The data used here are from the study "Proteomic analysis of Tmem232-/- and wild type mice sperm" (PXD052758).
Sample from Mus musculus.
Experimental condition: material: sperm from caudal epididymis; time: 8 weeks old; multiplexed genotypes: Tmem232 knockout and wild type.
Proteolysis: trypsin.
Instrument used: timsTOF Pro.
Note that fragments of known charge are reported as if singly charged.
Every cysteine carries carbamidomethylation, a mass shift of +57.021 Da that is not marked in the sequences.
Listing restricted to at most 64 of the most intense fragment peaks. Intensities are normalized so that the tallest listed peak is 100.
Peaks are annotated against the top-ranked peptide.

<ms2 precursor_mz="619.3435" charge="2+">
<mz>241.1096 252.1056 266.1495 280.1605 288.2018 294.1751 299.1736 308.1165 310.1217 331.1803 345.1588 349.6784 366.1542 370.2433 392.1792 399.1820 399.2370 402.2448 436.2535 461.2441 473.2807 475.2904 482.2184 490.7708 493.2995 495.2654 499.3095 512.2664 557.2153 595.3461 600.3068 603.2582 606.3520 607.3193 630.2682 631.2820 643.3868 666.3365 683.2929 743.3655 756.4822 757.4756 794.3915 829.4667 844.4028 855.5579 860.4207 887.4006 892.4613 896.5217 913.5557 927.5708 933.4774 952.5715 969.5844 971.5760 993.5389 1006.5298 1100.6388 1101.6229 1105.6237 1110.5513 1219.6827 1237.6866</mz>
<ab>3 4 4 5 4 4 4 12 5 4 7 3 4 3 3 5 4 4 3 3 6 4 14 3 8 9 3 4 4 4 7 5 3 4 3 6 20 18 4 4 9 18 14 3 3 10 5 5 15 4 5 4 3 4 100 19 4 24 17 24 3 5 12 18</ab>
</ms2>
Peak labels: a_2 241.1096, y_2 288.2018, internal ANI 299.1736, b_3-18 308.1165, internal MGGV 345.1588, y_3 402.2448, y_4 473.2807, b_5 482.2184, y_6 643.3868, b_7 666.3365, y_7 756.4822, b_10-17 933.4774, y_10-17 952.5715, y_10 969.5844, y_11 1100.6388, parent 1237.6866
Interpretation: HMGGVLAVANIR [99%]
Modifications: none; Elemental formula: C53H92N18O14S; Calculated mass: 1236.6761 Da; Explained intensity: 44%; Bond coverage: 8 of 11; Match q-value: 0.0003; From protein: Prolyl endopeptidase (Prep, Q9QUR6); Neutral mass: 1236.672 Da; Stretches of unproven order: G3-V5, I11-R12